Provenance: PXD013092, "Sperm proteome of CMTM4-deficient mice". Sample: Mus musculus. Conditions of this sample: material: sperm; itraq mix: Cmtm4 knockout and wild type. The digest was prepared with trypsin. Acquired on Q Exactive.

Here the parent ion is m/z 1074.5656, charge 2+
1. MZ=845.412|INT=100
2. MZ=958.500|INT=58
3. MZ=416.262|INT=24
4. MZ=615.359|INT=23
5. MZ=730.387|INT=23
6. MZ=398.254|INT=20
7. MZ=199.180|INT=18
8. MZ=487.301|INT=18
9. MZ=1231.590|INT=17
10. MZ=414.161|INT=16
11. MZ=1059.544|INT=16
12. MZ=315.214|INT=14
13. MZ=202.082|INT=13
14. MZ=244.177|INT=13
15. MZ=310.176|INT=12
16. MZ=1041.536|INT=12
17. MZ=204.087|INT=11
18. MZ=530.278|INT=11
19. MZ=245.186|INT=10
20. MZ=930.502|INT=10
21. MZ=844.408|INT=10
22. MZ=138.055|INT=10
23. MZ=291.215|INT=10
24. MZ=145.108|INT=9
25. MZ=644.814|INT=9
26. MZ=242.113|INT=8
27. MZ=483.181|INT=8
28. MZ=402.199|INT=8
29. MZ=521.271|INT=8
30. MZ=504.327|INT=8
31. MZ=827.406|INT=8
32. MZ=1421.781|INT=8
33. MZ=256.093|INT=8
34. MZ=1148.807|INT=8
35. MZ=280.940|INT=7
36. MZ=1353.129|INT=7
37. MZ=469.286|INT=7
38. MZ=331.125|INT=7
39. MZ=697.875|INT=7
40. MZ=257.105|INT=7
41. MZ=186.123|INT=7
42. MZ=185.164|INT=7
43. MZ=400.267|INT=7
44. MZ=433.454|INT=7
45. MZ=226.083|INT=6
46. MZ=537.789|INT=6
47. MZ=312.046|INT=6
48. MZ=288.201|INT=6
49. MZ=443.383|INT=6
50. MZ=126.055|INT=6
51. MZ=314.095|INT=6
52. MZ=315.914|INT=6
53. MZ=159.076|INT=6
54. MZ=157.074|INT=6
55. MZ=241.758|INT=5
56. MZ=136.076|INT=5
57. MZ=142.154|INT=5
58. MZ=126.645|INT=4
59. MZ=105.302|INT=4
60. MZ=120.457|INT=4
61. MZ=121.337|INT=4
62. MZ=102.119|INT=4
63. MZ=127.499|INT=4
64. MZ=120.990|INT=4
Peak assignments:
  145.11 whole tag
  159.08 internal-TG
  202.08 internal-SN
  244.18 b1
  245.19 y2
  315.21 b2
  331.13 internal-TGDG
  398.25 b3-H2O
  402.20 internal-TSNV
  416.26 b3
  469.29 b4-H2O
  487.30 b4
  615.36 b5
  730.39 b6
  827.41 b7-H2O
  845.41 b7
  930.50 a8
  958.50 b8
  1041.54 b9-H2O
  1059.54 b9
  1231.59 b11
Putative peptide: (+144.10)-VATAQDDITGDGTTSNVLII - 99%
PTMs: an iTRAQ 4-plex tag on the N-terminus | Elemental formula: C88[13C]3H154N23[15N]O35 | Theoretical neutral mass: 2147.1079 Da | Mass error: +4.1 ppm | Backbone bonds with an ion: 11 of 19 | From protein: T-complex protein 1 subunit zeta (Cct6a, P80317) | Taxon: Mus musculus | Specificity: one end was not made by the enzyme